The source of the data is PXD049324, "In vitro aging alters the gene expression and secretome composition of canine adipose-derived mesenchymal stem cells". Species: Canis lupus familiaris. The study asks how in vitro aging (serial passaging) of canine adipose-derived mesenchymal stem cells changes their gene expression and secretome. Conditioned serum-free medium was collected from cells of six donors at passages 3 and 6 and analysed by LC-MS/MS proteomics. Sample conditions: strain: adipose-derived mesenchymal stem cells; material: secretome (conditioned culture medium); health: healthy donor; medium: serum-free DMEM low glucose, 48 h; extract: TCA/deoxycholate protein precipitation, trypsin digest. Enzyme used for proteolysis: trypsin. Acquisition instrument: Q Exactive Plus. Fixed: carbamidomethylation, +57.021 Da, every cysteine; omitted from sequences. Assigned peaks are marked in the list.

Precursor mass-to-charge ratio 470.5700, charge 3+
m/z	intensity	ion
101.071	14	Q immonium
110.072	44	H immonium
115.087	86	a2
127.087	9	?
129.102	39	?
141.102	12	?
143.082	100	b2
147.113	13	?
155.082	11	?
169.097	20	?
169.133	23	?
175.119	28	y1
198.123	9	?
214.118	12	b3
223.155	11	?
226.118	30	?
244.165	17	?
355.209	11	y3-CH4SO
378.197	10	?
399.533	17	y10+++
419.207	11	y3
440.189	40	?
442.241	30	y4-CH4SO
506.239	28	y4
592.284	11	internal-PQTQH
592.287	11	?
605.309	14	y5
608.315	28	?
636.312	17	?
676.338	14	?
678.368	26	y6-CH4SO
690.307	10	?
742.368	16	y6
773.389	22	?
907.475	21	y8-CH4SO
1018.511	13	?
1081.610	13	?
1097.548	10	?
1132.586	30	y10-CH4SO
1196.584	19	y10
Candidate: AAAPQTQHVSPM(ox)R - 0.99
Modified residues: oxidation on M12
Molecular formula: C58H96N20O19S
Monoisotopic mass: 1408.6881 Da
Bond coverage: 7 of 12
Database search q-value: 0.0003
Organism: Canis lupus
Precursor neutral mass: 1408.688 Da